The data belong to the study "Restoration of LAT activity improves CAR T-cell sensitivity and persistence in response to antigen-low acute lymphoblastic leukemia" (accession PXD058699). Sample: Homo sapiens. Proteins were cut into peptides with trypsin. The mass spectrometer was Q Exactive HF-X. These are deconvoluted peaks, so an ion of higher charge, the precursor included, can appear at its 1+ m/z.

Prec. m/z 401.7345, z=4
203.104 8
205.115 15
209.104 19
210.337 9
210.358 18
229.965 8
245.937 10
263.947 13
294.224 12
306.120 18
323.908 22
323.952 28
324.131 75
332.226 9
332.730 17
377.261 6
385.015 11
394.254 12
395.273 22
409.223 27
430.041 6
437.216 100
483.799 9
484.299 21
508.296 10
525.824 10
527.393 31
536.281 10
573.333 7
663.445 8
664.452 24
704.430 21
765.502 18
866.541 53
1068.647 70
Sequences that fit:
  HADIVTTTTHK(+4)TLR(+6), probability 99%
Formula: C62[13C]6H112[2H]4N22O22 | Calculated mass: 1602.9087 Da | Error: +0.1 ppm | Cleavages seen: 11 of 13 | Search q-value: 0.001 | Measured neutral mass: 1602.909 Da
Identified fragments: b4 437.216, b3 324.131, y9 1068.647, y7 866.541, y4 527.393, a4 409.223, y5 664.452, y3 395.273, y8^2 484.299, b2 209.104, b3-H2O 306.120, y6 765.502, y5^2 332.730, y2 294.224, b5 536.281, y9-H2O^2 525.824, internal TT 203.104, y3-H2O 377.261